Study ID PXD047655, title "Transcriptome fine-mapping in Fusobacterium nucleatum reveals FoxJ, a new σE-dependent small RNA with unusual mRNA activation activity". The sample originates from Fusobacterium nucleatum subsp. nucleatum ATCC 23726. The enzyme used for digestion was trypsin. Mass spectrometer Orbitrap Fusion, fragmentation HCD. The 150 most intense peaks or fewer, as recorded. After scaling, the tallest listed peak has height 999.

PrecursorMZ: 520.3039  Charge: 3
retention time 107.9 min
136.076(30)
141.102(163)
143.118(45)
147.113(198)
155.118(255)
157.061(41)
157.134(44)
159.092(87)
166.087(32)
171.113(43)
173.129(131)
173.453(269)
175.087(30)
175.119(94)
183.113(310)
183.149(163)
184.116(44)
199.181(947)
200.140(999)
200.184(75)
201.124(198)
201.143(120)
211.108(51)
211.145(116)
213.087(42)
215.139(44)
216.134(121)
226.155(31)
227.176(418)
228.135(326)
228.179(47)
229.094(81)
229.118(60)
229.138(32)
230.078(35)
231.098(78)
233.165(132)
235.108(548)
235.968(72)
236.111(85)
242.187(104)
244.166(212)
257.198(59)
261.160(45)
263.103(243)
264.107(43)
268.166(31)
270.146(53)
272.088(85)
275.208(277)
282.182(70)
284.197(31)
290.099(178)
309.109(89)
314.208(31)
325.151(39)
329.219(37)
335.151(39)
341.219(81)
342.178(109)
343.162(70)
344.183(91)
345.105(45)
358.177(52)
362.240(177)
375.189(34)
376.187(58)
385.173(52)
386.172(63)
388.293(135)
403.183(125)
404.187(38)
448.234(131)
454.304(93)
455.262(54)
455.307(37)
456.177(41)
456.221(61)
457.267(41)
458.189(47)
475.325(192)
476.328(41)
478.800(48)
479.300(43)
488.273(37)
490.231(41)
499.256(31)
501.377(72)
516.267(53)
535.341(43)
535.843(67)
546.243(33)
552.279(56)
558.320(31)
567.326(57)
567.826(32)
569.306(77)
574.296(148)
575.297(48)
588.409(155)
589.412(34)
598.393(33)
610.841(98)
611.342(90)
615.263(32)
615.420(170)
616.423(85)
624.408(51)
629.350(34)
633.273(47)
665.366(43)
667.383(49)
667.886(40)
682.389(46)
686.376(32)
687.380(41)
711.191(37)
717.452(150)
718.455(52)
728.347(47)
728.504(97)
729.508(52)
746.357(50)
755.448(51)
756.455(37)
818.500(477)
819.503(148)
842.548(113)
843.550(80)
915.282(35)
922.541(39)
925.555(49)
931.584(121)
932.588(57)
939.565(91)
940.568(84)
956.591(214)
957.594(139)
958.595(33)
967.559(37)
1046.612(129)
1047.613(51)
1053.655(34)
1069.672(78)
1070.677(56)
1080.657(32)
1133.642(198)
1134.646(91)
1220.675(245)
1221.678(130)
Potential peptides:
#1 NIDFLNNLNILKK: 99%
Modifications: none
Molecular formula: C71H119N19O20
Matched intensity: 28%
Cleavages seen: 11 of 12
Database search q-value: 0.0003
Protein match: Oxidoreductase, aldo/keto reductase family protein (HMPREF0397_1947, D5RFG2)
Taxon: Fusobacterium nucleatum
Observed mass: 1557.890 Da
Residues the ladder does not order: N1-I2
Interpreted peaks:
m/z 147.113: y1
m/z 200.140: a2
m/z 201.143: a2 isotope
m/z 211.108: b2-NH3
m/z 228.135: b2
m/z 257.198: y2-H2O
m/z 275.208: y2
m/z 325.151: b3-H2O
m/z 341.219: internal LNI
m/z 342.178: internal LNN
m/z 343.162: b3
m/z 376.187: internal IDF
m/z 388.293: y3
m/z 454.304: internal LNIL
m/z 455.262: internal LNNL
m/z 455.307: internal LNIL isotope
m/z 456.221: internal NNLN
m/z 478.800: y8++
m/z 479.300: y8++ isotope
m/z 490.231: b4
m/z 501.377: y4
m/z 535.341: y9++
m/z 598.393: y5-NH3
m/z 615.420: y5
m/z 616.423: y5 isotope
m/z 728.504: y6
m/z 729.508: y6 isotope
m/z 842.548: y7
m/z 843.550: y7 isotope
m/z 939.565: y8-NH3
m/z 940.568: y8-NH3 isotope
m/z 956.591: y8
m/z 957.594: y8 isotope
m/z 958.595: y8 2nd isotope
m/z 1069.672: y9
m/z 1070.677: y9 isotope